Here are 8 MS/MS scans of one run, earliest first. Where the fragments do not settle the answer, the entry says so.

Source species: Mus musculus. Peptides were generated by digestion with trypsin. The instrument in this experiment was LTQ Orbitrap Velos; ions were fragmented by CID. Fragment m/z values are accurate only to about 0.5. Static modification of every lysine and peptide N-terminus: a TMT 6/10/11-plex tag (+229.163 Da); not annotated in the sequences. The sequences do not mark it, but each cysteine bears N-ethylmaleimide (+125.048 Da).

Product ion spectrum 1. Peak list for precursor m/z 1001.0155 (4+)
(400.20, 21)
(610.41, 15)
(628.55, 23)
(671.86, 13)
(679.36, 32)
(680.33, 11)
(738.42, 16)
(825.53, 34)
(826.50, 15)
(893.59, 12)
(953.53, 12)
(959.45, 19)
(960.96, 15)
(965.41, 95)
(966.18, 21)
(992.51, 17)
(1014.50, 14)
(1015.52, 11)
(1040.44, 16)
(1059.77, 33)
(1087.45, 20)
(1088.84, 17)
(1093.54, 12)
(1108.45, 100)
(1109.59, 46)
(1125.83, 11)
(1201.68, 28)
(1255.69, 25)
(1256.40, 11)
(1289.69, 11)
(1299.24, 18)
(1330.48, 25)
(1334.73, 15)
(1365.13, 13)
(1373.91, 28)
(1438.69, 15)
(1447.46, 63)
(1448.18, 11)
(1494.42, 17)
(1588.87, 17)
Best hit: AVPIQSPADPEASGTTELSHEQALSPGSPHTPAPPAAR (confidence 0.90)
Theoretical neutral mass: 4000.0129 Da
Explained intensity: 73%
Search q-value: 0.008
Taxon: Mus musculus
Peptide ends: one end was not made by the enzyme
Ions assigned:
mz,ion
400.20,b2
610.41,b4
628.55,y13^2+
671.86,y14^2+
679.36,y7
680.33,y7 isotope
738.42,b5
825.53,b6
826.50,b6 isotope
960.96,y19^2+
965.41,y29^3+
1014.50,y10
1015.52,y10 isotope
1059.77,y32^3+
1088.84,y33^3+
1108.45,b31^3+ or b9
1125.83,y22^2+
1255.69,y13
1289.69,y26-H2O^2+
1330.48,b24^2+
1334.73,b11
1365.13,b25-NH3^2+ or b25-H2O^2+
1373.91,b25^2+
1447.46,y29^2+
1494.42,b28^2+
1588.87,y32^2+

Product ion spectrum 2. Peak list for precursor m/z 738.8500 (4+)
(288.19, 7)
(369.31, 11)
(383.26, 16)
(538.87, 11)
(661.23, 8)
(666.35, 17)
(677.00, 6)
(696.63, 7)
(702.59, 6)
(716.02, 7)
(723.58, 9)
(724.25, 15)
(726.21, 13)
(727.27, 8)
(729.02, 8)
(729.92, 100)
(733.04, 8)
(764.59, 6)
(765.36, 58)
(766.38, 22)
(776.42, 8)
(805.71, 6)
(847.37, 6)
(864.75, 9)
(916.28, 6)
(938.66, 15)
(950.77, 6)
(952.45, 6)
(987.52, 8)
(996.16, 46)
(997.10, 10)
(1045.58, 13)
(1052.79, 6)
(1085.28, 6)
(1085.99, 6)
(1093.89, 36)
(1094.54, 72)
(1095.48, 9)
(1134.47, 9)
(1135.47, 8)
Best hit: HACVPVDFEEVHVSSNADEEDIR via the M+1 peak (confidence 0.99)
Theoretical neutral mass: 2950.3606 Da
Explained intensity: 64%
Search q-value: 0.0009
Taxon: Mus musculus
Ions assigned:
mz,ion
288.19,y2
383.26,b4^2+
538.87,b7^2+
661.23,y5
666.35,b3
677.00,b9^2+
726.21,b17^3+
729.92,y19^3+
765.36,b4
766.38,b4 isotope
776.42,y6
847.37,y7
864.75,y15^2+
938.66,y16^2+
952.45,b14^2+
996.16,y17^2+ or b15^2+
1045.58,y18^2+
1093.89,y19^2+
1134.47,y20-H2O^2+

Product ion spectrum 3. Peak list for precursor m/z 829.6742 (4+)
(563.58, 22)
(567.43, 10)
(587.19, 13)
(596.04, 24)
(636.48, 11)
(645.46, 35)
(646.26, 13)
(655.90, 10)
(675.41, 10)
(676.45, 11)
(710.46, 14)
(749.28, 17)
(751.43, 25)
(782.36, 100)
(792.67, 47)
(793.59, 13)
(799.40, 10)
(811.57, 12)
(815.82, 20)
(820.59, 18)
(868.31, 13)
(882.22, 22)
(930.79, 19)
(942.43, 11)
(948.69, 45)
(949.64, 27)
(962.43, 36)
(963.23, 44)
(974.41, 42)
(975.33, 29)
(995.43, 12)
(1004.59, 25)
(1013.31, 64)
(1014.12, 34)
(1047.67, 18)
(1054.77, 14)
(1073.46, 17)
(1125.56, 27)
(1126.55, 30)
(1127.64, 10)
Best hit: DTSSNDINGGVEPTPSTVSTPSPSADLLGLR via the M+2 peak (confidence 0.45) / DTSSNDIN[Deamidated]GGVEPTPSTVSTPSPSADLLGLR via the M+1 peak (confidence 0.10)
Ions assigned, assuming the first:
mz,ion
563.58,y11^2+
645.46,b11^2+
948.69,y19^2+
962.43,b7
1013.31,y20^2+
1125.56,y11

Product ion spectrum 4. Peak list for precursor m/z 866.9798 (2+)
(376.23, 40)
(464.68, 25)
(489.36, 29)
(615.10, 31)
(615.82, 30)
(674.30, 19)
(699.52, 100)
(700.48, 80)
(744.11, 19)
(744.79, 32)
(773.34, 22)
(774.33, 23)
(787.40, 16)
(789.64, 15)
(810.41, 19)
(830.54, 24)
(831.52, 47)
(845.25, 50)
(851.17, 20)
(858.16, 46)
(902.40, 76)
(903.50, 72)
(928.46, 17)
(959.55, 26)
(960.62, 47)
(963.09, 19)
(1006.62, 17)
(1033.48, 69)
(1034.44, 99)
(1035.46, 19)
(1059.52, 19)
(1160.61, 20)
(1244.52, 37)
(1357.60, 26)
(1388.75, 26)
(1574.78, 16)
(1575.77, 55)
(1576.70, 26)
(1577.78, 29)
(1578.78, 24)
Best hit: DCTVEMPILK via the M+1 peak (confidence 0.99)
Theoretical neutral mass: 1730.9353 Da
Explained intensity: 28%
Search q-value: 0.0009
Ions assigned:
mz,ion
376.23,y1
489.36,y2
674.30,b3
699.52,y4
773.34,b4
830.54,y5
902.40,b5
959.55,y6
1033.48,b6

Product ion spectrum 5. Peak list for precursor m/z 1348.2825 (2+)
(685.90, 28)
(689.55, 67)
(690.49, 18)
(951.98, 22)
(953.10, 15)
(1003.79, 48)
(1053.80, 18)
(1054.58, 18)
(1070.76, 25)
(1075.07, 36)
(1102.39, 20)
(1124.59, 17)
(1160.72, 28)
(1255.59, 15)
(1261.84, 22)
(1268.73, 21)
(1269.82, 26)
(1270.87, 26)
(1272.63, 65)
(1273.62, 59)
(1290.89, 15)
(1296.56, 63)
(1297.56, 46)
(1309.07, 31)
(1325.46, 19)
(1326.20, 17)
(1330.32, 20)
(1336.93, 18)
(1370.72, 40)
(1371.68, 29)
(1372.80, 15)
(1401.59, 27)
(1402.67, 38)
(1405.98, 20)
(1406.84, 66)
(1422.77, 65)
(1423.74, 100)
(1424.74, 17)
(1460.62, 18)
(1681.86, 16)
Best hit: STEAPLIIRPDSGNPLDTVLK via the M+1 peak (confidence 0.60)
Ions assigned:
mz,ion
689.55,y4
690.49,y4 isotope
1003.79,b17^2+
1075.07,y18^2+
1255.59,y10-NH3
1272.63,y10
1273.62,y10 isotope
1422.77,b11

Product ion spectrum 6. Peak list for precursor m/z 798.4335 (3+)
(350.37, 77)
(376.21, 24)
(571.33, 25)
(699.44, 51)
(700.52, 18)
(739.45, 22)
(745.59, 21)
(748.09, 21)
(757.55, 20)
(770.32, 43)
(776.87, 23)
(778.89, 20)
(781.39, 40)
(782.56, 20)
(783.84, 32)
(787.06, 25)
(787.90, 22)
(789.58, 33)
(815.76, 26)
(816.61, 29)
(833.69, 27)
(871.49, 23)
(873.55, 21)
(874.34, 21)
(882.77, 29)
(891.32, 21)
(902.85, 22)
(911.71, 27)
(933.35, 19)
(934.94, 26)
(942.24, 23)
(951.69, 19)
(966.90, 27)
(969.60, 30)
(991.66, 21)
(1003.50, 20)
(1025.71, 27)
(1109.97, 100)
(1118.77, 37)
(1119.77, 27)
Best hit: LVEWIVVQCGPDVGRPDR via the M+1 peak (confidence 0.55)
Ions assigned:
mz,ion
350.37,y6^2+
571.33,b3
699.44,y6
700.52,y6 isotope
739.45,b4-H2O
757.55,b4
911.71,y15^2+ or y8
951.69,b6-H2O
969.60,b6
1003.50,b15^2+
1025.71,y17^2+
1109.97,b17^2+

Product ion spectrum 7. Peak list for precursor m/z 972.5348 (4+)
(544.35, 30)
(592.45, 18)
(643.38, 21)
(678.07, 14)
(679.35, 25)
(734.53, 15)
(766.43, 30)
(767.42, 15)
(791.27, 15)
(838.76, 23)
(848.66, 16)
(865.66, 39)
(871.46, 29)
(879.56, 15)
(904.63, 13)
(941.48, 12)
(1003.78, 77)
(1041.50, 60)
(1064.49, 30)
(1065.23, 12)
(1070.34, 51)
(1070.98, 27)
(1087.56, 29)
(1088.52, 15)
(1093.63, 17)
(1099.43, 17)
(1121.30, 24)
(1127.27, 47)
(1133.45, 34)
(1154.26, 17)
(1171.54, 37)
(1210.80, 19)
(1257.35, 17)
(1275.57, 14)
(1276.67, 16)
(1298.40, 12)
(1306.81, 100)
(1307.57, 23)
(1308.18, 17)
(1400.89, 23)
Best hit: GHHVAQLDPLGILDADLDSFVPSDLITTIDKL (confidence 0.55)
Ions assigned:
mz,ion
544.35,b8^2+
678.07,b11^2+
734.53,b12^2+
791.27,b13^2+
848.66,b14^2+
941.48,b16^2+
1003.78,y16^2+
1087.56,b8
1088.52,b8 isotope
1099.43,b19^2+
1154.26,y19^2+
1210.80,y20^2+
1400.89,y24^2+

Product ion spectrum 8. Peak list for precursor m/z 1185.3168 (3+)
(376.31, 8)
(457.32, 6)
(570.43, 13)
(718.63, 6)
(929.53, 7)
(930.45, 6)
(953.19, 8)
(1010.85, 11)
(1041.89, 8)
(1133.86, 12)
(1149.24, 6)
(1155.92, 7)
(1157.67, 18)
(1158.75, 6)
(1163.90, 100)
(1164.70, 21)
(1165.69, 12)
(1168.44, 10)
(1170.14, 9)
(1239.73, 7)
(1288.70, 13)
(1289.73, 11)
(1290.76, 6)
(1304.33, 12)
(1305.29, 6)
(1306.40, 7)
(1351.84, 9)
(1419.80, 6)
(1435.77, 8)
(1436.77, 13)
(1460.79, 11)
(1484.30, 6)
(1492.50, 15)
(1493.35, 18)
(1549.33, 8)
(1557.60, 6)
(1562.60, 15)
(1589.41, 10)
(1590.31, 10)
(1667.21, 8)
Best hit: NIIPFDQM[Oxidation]TIDDLNEIFPETKLDK via the M+1 peak (confidence 0.85)
Theoretical neutral mass: 3551.9042 Da
Explained intensity: 26%
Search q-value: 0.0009
Taxon: Mus musculus
Ions assigned:
mz,ion
376.31,y1
457.32,b2
570.43,b3
718.63,y8^2+
929.53,b6
953.19,y12^2+
1010.85,y13^2+
1239.73,y17-H2O^2+
1288.70,y7
1289.73,y7 isotope
1435.77,y8
1492.50,y21^2+
1589.41,b23^2+